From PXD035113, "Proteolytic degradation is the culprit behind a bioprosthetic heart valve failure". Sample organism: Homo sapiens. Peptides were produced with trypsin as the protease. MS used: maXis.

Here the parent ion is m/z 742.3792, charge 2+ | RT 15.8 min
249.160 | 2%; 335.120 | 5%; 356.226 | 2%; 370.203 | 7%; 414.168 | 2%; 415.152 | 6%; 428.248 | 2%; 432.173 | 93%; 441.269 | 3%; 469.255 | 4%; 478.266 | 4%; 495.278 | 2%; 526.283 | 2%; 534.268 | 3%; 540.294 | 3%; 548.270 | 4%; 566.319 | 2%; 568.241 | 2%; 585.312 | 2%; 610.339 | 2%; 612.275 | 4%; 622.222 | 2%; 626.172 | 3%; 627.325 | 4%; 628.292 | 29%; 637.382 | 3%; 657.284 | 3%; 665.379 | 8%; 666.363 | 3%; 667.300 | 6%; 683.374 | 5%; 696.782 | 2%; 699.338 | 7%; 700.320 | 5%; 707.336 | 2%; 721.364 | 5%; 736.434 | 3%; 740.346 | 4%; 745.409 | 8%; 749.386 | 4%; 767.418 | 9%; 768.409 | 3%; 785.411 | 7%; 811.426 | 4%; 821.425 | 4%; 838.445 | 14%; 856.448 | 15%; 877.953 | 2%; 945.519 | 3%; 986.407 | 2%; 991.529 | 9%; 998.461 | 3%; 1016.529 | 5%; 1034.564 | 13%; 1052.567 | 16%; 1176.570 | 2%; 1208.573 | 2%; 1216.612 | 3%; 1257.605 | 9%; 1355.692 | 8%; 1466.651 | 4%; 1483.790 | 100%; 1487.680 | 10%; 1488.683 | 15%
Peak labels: 335.120 -> y3+; 370.203 -> b4+; 414.168 -> y4-H2O+; 415.152 -> y4-NH3+; 432.173 -> y4+; 628.292 -> y6+; 699.338 -> y7+; 767.418 -> b9-H2O+; 785.411 -> b9+; 838.445 -> b10-H2O+; 856.448 -> b10+; 1034.564 -> b12-H2O+; 1052.567 -> b12+
Proposed peptide: VQAAVGTSAAPVPSDN, likely, 65%
Observed mass: 1482.744 Da